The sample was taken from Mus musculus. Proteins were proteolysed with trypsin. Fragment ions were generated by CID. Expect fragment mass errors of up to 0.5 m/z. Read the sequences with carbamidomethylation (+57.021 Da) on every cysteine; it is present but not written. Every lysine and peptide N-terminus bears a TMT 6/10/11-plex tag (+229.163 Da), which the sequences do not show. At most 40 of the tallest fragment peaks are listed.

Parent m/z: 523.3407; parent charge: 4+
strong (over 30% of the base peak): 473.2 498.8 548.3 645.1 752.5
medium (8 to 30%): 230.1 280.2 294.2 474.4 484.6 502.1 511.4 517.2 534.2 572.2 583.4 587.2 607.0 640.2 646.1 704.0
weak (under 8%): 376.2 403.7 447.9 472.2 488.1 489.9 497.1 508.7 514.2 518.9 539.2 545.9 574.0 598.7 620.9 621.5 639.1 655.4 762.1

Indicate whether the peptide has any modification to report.
No, none.

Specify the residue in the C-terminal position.
R, that is, arginine.

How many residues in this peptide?
The peptide has 13 residues.

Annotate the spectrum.
752.5: y12++
484.6: b7+++
502.1: y12+++
294.2: b1++
583.4: b10+++
704.0: y11++
447.9: b4++
655.4: y10++

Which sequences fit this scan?
KPPLAQKPSIAPR
Confidence: almost certain
Not ruled out: none

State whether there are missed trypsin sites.
It has none.

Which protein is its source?
Huntingtin-interacting protein 1-related protein (Hip1r, Q9JKY5), residues 1037 to 1049.

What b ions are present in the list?
b1, b4, b7 and b10.

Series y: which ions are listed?
y10, y11 and y12.